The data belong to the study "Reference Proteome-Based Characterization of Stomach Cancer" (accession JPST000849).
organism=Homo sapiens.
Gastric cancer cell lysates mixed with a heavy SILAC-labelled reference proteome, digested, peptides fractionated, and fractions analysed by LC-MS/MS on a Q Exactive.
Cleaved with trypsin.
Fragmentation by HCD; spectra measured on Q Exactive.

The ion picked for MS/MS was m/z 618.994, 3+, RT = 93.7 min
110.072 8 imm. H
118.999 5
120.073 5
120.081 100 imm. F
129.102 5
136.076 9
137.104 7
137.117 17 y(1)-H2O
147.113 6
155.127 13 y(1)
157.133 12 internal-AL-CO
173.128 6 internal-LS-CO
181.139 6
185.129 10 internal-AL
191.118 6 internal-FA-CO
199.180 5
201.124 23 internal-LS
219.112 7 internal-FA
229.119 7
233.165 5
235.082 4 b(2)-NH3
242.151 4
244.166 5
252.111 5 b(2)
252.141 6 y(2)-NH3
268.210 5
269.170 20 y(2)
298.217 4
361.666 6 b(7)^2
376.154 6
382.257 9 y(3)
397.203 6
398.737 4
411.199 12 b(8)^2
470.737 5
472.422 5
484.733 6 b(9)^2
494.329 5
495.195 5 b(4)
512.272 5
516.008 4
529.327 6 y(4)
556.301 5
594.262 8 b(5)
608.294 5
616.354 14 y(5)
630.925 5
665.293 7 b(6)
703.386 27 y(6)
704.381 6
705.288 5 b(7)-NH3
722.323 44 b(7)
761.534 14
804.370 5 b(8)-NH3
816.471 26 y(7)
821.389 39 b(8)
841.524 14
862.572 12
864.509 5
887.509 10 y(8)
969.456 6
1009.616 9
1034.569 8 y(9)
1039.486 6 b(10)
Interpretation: NHQDVAGVFALSSFLNK[+8.0142] (0.99)
PTMs: a heavy SILAC label on K17
Molecular formula: C77[13C]6H127N21[15N]2O25
Calculated mass: 1853.9515 Da
Bond coverage: 14 of 16
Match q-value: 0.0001
Observed mass: 1853.960 Da